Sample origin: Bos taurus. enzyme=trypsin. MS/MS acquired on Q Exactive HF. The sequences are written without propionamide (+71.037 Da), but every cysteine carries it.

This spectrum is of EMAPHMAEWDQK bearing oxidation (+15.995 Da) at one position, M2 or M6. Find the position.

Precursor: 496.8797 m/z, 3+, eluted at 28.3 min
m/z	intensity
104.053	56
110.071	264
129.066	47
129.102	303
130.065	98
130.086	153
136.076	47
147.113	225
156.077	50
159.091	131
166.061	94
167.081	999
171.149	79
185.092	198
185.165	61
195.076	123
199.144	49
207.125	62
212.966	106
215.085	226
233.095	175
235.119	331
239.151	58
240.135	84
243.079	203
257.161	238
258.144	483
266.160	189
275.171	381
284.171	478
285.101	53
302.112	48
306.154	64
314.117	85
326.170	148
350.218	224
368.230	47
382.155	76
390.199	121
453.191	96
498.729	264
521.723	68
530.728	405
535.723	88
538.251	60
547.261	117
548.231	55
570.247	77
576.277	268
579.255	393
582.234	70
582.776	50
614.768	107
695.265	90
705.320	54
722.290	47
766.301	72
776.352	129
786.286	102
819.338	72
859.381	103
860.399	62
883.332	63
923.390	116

Ion evidence (y8^2+ at 530.728, y9^2+ at 579.255 and y7 at 923.390) fits M6, not M2. The modification lies on M6, hence EMAPHM(+15.99)AEWDQK.

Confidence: confident, 99%
What each peak is: imm(M) (104.053); imm(H) (110.071); y1-H2O (129.102); y1-NH3 (130.086); y1 (147.113); imm(W) (159.091); internal PH-CO (207.125); a2 (233.095); internal PH (235.119); b2-H2O (243.079); y2-H2O (257.161); y2-NH3 (258.144); y2 (275.171); internal HM(+15.99) (285.101); internal WD (302.112); internal APH (306.154); b3-H2O (314.117); internal PHM(+15.99) (382.155); y3 (390.199); y7-H2O^2+ (453.191); y8-CH4SO^2+ (498.729); y8-H2O^2+ (521.723); y8^2+ (530.728); b5-H2O (548.231); y9-H2O^2+ (570.247); y4 (576.277); y9^2+ (579.255); internal PHM(+15.99)AE (582.234); y10-CH4SO^2+ (582.776); y10^2+ (614.768); b6-H2O (695.265); y5 (705.320); b7-H2O (766.301); y6 (776.352); y7 (923.390)